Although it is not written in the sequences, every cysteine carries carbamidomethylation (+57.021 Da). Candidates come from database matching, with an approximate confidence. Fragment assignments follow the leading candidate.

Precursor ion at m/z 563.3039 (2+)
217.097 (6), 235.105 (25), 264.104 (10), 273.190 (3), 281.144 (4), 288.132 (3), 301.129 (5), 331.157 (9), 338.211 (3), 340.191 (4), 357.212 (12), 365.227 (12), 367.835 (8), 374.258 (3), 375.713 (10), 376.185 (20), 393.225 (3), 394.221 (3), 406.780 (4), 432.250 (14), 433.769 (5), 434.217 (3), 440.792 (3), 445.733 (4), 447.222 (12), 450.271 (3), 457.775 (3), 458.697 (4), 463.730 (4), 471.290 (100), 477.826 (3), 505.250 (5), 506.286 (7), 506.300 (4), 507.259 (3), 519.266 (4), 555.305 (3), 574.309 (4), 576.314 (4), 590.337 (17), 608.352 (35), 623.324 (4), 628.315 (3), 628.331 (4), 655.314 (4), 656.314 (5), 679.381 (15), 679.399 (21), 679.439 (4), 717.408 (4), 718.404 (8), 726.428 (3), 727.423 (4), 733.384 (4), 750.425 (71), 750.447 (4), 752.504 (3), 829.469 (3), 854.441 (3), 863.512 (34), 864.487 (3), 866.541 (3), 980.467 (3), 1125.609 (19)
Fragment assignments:
- a2, 235.105
- y3-NH3, 357.212
- y7 2+, 375.713
- b3, 376.185
- internal LAAH, 393.225
- y8 2+, 432.250
- b4, 447.222
- y4, 471.290
- y5, 608.352
- b6, 655.314
- y6, 679.381
- y7, 750.425
- y8, 863.512
Proposed sequence: DFLAAHPQVK
Est. probability: 99%
Alternative assignments: -
Precursor mass error: -4.1 ppm | Measured neutral mass: 1124.593 Da | Stretches of unproven order: D1-F2, P7-K10

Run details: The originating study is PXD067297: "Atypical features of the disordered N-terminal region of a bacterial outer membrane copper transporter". The sample was obtained from Caulobacter vibrioides NA1000. Proteolysis: trypsin. Source instrument: timsTOF Pro.